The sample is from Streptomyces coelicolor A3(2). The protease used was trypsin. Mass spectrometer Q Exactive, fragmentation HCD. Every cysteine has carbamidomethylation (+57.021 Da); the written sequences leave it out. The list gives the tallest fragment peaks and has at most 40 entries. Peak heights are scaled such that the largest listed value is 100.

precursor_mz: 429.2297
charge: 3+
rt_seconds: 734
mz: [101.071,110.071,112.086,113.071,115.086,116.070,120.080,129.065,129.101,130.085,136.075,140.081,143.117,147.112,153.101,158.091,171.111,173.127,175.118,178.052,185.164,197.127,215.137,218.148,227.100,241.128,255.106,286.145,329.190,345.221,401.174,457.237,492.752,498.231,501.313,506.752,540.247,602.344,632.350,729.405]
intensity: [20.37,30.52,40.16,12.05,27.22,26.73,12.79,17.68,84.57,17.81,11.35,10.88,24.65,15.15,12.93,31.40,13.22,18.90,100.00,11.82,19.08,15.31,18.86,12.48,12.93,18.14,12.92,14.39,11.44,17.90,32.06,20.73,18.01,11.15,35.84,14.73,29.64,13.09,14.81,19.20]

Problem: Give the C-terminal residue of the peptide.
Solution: R, arginine.

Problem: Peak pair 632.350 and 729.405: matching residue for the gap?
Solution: Here the gap is 97.055, a match for proline (P) with its residue mass of 97.053.

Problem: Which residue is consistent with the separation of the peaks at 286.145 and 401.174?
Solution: The peaks are 115.029 apart, matching aspartate (D) with residue mass 115.027.

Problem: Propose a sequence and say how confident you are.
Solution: REDRPMGVAVR, 0.99

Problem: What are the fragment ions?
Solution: y1 at 175.118, y3 at 345.221, y5 at 501.313, y6 at 632.350, y7 at 729.405, b2 at 286.145, b3 at 401.174, b9++ at 506.752, y1-NH3 at 158.091, b4-NH3 at 540.247, b9-NH3++ at 498.231, immonium R-NH3 at 112.086

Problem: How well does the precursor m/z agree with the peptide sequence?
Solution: The calculated m/z comes out at 429.2313, for an error of -3.7 ppm.

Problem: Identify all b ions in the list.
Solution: b2, b3 and b9.

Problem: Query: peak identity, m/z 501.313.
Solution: The peak at m/z 501.313 comes from y5, that is, the last 5 residues (GVAVR), charge 1+.